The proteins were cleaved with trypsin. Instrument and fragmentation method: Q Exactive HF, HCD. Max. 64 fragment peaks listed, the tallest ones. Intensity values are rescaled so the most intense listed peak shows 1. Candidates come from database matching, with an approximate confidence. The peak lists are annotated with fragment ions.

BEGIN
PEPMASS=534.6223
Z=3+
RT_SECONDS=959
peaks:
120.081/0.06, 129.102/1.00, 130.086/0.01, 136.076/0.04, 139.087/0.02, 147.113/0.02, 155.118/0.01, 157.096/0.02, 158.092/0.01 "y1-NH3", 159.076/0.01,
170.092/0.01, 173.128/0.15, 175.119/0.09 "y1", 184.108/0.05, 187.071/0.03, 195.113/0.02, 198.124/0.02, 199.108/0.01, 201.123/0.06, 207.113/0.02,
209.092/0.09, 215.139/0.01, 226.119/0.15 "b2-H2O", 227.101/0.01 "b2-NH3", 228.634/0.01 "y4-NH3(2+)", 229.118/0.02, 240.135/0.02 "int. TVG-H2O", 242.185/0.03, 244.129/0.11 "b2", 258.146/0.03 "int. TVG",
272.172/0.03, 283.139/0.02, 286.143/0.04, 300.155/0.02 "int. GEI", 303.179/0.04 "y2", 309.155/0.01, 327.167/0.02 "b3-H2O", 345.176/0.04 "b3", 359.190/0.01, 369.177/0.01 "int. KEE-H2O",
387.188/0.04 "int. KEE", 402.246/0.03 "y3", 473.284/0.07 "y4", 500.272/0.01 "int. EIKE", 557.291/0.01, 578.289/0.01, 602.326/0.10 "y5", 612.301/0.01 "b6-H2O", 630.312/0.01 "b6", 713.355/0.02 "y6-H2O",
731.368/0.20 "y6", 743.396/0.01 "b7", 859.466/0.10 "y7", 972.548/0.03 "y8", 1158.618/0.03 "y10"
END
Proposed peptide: DKTVGEIKEEAVQR
Estimated confidence: 99%
Other candidates: none found
Monoisotopic mass: 1600.8420 Da | Mass error: +1.9 ppm | Precursor neutral mass: 1600.845 Da | Order taken from the database: D1-K2, G5-E6